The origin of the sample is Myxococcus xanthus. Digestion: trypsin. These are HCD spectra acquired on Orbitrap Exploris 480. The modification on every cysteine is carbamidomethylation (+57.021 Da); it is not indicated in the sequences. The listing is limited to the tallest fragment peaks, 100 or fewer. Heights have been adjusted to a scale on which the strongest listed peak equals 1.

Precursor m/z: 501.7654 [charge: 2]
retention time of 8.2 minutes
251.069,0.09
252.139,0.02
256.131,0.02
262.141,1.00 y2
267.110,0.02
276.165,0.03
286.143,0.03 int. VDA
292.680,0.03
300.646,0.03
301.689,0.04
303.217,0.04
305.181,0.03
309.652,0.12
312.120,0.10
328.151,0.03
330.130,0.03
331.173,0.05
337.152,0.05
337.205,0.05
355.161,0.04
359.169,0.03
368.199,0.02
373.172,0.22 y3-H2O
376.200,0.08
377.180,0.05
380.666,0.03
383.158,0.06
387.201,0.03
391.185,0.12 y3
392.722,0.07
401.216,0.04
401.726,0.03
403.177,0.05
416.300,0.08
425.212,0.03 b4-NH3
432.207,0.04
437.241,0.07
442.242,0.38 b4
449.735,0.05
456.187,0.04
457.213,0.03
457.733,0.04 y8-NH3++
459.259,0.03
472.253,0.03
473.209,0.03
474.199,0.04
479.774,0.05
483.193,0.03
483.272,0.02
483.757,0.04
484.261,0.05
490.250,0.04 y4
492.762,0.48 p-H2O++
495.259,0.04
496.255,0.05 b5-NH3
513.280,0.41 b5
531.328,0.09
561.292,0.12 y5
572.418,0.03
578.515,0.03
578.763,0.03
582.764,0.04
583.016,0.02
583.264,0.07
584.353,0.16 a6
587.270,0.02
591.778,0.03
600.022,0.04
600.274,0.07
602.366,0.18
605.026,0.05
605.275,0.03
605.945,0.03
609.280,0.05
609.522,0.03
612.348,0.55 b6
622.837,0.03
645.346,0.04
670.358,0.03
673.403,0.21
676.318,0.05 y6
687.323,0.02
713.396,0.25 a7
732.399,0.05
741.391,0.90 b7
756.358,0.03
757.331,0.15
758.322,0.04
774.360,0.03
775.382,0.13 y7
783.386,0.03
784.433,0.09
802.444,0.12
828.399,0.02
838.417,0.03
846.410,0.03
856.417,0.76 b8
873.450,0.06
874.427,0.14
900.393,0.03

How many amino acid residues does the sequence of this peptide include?
Number of residues: 9.

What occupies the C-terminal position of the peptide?
Lysine, K.

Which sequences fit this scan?
ARVDAVEDK (0.99)

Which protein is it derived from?
Lon protease 2 (lon2, P36774), residues 134 to 142 (shared; other genes: 1).

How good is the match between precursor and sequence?
Calculation gives m/z 501.7644, hence an error of +2.1 ppm.

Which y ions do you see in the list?
y2, y3, y4, y5, y6 and y7.